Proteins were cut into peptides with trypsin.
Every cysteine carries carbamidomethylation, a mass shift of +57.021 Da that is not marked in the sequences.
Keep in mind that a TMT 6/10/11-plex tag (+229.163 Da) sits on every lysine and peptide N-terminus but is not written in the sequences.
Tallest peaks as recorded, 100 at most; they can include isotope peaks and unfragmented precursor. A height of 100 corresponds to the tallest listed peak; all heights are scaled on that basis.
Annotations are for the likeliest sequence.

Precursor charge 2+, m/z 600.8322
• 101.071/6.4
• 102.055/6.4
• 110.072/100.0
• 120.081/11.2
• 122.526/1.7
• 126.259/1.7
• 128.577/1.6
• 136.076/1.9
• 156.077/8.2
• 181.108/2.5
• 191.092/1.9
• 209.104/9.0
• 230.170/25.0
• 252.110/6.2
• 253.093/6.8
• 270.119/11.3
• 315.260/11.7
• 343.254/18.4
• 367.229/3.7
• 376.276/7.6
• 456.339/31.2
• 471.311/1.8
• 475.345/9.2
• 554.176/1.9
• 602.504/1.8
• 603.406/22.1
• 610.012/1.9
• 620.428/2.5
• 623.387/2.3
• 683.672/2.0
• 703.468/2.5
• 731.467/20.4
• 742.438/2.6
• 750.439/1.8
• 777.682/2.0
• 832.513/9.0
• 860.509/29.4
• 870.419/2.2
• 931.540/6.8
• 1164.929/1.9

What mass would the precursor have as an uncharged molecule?
Using (m/z − 1.00728) × 2, the mass is 1199.650 Da.

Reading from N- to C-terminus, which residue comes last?
Asparagine (N).

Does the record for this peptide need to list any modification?
No.

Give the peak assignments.
y2 +HN (270.119) | b1 +L (343.254) | b2 +L (456.339) | b3 +F (603.406) | b4 +Q (731.467) | b5 +E (860.509) | b6 +A (931.540) | y2-H2O (252.110) | y2-NH3 (253.093) | a1 (315.260) | a4 (703.468) | a5 (832.513) | int AH-CO (181.108) | int AH (209.104) | immonium Q (101.071) | immonium E (102.055) | immonium H (110.072) | immonium F (120.081) | tag ion (230.170)

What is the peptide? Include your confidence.
#1 LLFQEAHN	98%

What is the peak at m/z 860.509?
m/z 860.509 corresponds to b5, i.e. the first 5 residues (LLFQE), charge 1+.